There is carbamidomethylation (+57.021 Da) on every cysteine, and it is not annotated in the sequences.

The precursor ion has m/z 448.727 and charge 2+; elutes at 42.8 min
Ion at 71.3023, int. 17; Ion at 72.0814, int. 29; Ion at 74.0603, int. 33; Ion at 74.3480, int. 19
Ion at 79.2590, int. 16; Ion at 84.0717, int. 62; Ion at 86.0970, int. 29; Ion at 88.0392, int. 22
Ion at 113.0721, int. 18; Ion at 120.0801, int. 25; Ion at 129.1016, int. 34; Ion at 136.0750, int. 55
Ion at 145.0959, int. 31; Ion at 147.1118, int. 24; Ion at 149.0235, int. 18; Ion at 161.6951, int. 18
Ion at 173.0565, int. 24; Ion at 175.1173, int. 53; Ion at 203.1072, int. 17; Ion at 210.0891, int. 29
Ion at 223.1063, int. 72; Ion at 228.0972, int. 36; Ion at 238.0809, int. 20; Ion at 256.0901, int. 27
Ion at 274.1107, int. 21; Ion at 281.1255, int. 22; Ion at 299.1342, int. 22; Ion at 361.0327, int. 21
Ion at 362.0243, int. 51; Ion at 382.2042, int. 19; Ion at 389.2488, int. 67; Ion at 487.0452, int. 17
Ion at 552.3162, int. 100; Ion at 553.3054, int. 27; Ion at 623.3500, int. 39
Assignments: 175.1173: y1 +R, 389.2488: y3 +TI, 552.3162: y4 +Y, 623.3500: y5 +A, 173.0565: b2 +DG, 382.2042: y7-H2O^2+, 256.0901: b3-H2O, 88.0392: a1, 74.0603: Imm-T, 86.0970: Imm-L/I, 136.0750: Imm-Y
Putative peptide: DGTAYTIR
Assignment confidence: secure, 99%
PTMs: none; Elemental formula: C38H61N11O14; Share of listed intensity explained: 41%; Bonds covered: 5 of 7; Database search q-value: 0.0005; Measured neutral mass: 895.439 Da

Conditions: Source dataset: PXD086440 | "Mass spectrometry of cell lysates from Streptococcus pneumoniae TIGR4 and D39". The study's record names Streptococcus pneumoniae TIGR4 and Streptococcus pneumoniae D39. The enzyme used for digestion was trypsin. Instrument = Q Exactive HF.